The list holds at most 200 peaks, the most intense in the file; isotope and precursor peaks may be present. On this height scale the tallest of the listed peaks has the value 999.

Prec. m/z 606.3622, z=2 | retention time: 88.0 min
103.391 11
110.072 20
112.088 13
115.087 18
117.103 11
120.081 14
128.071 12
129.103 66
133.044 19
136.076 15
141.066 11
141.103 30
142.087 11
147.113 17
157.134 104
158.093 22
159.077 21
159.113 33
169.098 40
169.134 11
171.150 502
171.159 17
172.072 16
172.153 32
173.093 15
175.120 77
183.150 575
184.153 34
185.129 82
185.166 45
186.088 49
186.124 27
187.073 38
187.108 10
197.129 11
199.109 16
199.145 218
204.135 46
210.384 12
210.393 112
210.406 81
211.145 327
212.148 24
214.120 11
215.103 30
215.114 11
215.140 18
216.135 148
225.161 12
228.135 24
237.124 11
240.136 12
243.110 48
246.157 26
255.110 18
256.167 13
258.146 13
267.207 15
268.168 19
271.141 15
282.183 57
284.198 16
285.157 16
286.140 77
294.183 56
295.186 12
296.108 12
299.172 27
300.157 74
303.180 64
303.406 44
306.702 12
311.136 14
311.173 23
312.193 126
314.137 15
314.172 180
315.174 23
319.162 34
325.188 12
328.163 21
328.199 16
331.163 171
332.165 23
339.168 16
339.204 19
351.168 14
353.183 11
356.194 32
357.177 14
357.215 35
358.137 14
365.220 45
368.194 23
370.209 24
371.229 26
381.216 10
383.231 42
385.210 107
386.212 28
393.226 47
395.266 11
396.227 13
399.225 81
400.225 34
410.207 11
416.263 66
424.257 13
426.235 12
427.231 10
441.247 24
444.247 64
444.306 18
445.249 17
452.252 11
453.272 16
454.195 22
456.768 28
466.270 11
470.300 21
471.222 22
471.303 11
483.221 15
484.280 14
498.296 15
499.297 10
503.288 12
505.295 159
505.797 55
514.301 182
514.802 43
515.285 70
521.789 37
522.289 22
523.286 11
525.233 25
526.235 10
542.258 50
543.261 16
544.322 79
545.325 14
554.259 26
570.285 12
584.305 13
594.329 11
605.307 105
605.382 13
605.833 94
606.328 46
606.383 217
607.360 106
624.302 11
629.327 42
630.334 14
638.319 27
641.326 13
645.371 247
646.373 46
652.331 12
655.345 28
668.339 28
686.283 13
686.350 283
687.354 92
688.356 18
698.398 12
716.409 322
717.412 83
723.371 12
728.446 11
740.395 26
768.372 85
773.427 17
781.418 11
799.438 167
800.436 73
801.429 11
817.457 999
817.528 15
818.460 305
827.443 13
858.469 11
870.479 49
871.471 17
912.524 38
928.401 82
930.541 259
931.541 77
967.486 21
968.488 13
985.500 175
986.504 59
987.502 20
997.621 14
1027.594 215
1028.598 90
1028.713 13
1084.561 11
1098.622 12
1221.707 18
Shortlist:
1) LAPLTATQLGAR [0.99]
PTMs: none | Chemical formula: C53H94N16O16 | Monoisotopic mass: 1210.7034 Da | Intensity explained: 39% | Bond coverage: 11 of 11 | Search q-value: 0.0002 | Organism: Drosophila melanogaster | Peptide ends: one end was not made by the enzyme | Residues the ladder does not order: none
Fragment annotation: 112.088 = immonium R-17, 157.134 = a2, 158.093 = y1-17, 175.120 = y1, 185.129 = b2, 246.157 = y2, 282.183 = b3, 294.183 = internal PLT-18, 295.186 = internal PLT-18+i, 299.172 = internal QLG, 303.180 = y3, 312.193 = internal PLT, 370.209 = internal QLGA, 383.231 = internal APLT, 395.266 = b4, 416.263 = y4, 456.768 = y9-18^2, 484.280 = internal PLTAT, 505.295 = y10-18^2, 505.797 = y10-18^2+i, 514.301 = y10^2, 514.802 = y10^2+i, 544.322 = y5, 545.325 = y5+i, 645.371 = y6, 646.373 = y6+i, 698.398 = y7-18, 716.409 = y7, 717.412 = y7+i, 799.438 = y8-18, 800.436 = y8-18+i, 817.457 = y8, 818.460 = y8+i, 912.524 = y9-18, 930.541 = y9, 931.541 = y9+i, 1027.594 = y10, 1028.598 = y10+i, 1098.622 = y11

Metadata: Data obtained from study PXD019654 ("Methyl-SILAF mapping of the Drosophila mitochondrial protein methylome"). The sample was prepared from Drosophila melanogaster. Enzyme: trypsin. Note that fragmentation was by HCD.